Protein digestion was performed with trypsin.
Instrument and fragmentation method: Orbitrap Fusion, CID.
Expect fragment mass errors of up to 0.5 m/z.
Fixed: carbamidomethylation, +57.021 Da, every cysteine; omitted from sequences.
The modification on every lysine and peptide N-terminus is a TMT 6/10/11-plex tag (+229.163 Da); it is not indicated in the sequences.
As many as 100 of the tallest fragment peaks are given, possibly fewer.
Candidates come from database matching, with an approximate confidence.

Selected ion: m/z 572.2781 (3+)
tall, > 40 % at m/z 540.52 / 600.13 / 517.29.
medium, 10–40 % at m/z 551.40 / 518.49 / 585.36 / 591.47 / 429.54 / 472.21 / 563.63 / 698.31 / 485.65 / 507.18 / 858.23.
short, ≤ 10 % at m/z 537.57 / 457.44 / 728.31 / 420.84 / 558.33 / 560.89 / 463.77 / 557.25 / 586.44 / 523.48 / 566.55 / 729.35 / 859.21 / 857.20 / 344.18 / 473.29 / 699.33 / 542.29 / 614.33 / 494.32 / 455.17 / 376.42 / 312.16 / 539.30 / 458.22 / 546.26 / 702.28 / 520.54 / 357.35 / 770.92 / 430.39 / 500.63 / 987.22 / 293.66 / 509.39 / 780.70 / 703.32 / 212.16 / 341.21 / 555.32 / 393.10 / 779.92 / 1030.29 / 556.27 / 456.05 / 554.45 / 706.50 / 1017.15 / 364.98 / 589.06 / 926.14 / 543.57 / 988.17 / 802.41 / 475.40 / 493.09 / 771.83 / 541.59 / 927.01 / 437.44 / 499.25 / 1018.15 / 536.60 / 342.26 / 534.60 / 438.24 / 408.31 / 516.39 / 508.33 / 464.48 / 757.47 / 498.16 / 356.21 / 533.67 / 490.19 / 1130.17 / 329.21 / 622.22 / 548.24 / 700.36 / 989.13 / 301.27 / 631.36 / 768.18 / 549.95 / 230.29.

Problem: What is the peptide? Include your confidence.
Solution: ATDPNECIICHR
Assignment confidence: 0.99

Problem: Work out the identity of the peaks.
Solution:
312.16  y2
429.54  y6^2 or b6^2
455.17  y3-17
472.21  y3
473.29  y3 isotope
485.65  y7-17^2 or y7-18^2
494.32  y7^2
499.25  b3-18
517.29  b3
518.49  b3 isotope
551.40  y8^2
585.36  y4
586.44  y4 isotope
600.13  y9^2
614.33  b4
698.31  y5
699.33  y5 isotope
702.28  b10^2
728.31  b5
770.92  b11^2

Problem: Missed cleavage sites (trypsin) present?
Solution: There are none.

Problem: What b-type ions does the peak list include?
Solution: b3, b4, b5, b10 and b11.